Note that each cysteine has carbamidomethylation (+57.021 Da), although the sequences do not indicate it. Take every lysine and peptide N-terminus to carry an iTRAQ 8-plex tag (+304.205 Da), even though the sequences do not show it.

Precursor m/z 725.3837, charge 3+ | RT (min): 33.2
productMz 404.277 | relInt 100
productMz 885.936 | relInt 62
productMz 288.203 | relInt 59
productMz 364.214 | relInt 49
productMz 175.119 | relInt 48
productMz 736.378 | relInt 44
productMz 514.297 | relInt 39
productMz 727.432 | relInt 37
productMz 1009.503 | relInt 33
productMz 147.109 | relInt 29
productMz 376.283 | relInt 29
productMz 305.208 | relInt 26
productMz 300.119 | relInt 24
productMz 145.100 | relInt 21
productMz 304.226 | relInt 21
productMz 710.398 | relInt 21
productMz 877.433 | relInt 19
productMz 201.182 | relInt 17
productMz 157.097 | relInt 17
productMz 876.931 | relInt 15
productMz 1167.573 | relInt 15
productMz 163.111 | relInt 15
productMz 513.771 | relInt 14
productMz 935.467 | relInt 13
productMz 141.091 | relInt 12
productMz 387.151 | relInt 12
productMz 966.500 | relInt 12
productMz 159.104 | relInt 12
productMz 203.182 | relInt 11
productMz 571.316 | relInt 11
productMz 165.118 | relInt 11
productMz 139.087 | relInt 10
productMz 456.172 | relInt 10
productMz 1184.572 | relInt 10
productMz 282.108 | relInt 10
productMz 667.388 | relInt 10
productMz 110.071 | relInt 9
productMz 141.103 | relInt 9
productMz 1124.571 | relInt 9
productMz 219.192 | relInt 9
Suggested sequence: VPSDSSLGTPSDGRPELR - 90%
Modifications: only the fixed ones
Calculated mass: 2173.1282 Da
Precursor mass error: +0.5 ppm
Protein: Thyroid hormone receptor interactor 10 (TRIP10, A0A8C2P4X8)
Residues: 384-401
Species: Capra hircus
Observed mass: 2173.129 Da
Stretches of unproven order: P2-D4, S5-T9, P10-D12, G13-R14, P15-E16
Ion assignments: y1 (175.119), internal-PSD-H2O (282.108), y2 (288.203), internal-PSD (300.119), y6^2+ (364.214), a1 (376.283), internal-PSDS (387.151), b1 (404.277), y9^2+ (513.771), y4 (514.297), y6-NH3 (710.398), y14^2+ (736.378), y17-H2O^2+ (876.931), y17-H2O^2+ M+1 (877.433), y17^2+ (885.936), b16-NH3^2+ (935.467), y9-NH3 (1009.503), y11-NH3 (1167.573)

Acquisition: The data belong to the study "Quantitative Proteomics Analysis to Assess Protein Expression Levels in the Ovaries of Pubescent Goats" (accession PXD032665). This sample is of Capra hircus origin. The sample: strain: Anhui white goat; material: ovary; itraq mix: prepubertal and pubertal ovaries. The digesting enzyme was trypsin. Measurements were performed with Q Exactive HF as the instrument.